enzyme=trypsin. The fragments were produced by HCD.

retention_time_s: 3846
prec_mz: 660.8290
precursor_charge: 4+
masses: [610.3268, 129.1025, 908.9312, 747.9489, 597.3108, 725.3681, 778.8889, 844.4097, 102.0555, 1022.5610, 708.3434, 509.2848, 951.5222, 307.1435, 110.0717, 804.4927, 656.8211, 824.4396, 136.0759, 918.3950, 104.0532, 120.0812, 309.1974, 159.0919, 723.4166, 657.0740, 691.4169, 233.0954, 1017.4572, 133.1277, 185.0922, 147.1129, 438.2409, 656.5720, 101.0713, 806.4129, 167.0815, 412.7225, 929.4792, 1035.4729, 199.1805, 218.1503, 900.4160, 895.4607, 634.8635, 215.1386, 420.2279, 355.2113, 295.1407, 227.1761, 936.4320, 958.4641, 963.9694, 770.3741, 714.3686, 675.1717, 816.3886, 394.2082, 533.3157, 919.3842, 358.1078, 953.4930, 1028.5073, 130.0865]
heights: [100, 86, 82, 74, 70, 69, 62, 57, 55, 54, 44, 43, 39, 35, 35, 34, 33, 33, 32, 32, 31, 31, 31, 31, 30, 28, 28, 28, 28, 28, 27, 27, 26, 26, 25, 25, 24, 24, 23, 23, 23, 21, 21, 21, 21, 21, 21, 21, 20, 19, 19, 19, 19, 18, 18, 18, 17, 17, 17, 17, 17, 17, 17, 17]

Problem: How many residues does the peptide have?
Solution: The peptide has 21 residues.

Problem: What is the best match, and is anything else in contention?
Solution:
  KNTELEEWLRQEMEVQNQHAK [99%]

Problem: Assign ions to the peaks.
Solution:
101.0713  Imm-Q
102.0555  Imm-E
104.0532  Imm-M
110.0717  Imm-H
129.1025  y_1-H2O
130.0865  y_1-NH3
147.1129  y_1
159.0919  Imm-W
218.1503  y_2
355.2113  y_3
412.7225  y_7++
597.3108  y_5
656.5720  prec-NH3++++
656.8211  prec-NH3++++ isotope
657.0740  prec-NH3++++ 2nd isotope
708.3434  y_6-NH3
714.3686  b_11++
725.3681  y_6
770.3741  b_12-NH3++
778.8889  b_12++
824.4396  y_7
844.4097  b_7
900.4160  b_14-NH3++
908.9312  b_14++
958.4641  b_15++

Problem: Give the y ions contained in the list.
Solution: y1, y2, y3, y5, y6 and y7.

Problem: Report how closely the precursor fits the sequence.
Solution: Referenced to the computed m/z of 660.8263, the error is +4.0 ppm.